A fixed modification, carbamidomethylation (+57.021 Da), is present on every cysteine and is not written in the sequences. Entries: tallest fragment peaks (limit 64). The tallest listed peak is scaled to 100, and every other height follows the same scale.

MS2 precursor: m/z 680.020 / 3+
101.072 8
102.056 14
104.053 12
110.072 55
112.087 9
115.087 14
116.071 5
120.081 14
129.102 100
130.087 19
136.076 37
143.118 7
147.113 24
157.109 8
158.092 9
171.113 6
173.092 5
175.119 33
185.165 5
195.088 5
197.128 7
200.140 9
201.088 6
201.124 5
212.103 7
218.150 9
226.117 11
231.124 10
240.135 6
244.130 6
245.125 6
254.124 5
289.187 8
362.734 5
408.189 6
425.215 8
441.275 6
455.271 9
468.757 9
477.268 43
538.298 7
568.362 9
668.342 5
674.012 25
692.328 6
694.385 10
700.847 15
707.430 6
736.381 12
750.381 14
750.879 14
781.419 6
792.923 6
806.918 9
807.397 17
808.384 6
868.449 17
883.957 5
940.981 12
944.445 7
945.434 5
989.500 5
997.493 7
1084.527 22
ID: RNIALRNDSESSGVLYSR selected as M+1 - probable
Mods: none; Formula: C84H141N29O30; Theoretical neutral mass: 2036.0399 Da; Cleavages seen: 14 of 17; Protein: Cytokine receptor-like factor 3 (CRLF3, Q8IUI8); Location: 290-307; Taxon: Homo sapiens; Neutral mass: 2037.038 Da (M+1 peak); Order not shown by the fragments: I3-A4, N7-D8, Y16-S17
Ion assignments: 175.119 [y(1)], 425.215 [y(3)], 538.298 [y(4)], 694.385 [y(6)], 781.419 [y(7)], 868.449 [y(8)], 997.493 [y(9)], 1084.527 [y(10)], 883.957 [y(16)^2], 940.981 [y(17)^2], 455.271 [b(4)], 568.362 [b(5)], 362.734 [b(6)^2], 477.268 [b(8)^2], 700.847 [b(13)^2], 750.381 [b(14)^2], 806.918 [b(15)^2], 157.109 [y(1)-18], 158.092 [y(1)-17], 245.125 [y(2)-17], 408.189 [y(3)-17], 254.124 [b(2)-17], 707.430 [b(6)-17], 468.757 [b(8)-17^2], 692.328 [b(13)-17^2], 674.012 [precursor-17^3], 226.117 [internal SGV-18], 244.130 [internal SGV], 102.056 [immonium E], 112.087 [immonium R-17], 136.076 [immonium Y], 750.879 [b(14)^2+i]

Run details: Sampled organism(s): Homo sapiens. Sample conditions: material: peripheral blood mononuclear cells; treatment: inflammatory stimulation; extract: cytoplasmic protein fraction; method: Q Exactive, shotgun LC-MS/MS. Protein cleavage by trypsin. MS/MS fragmentation: HCD.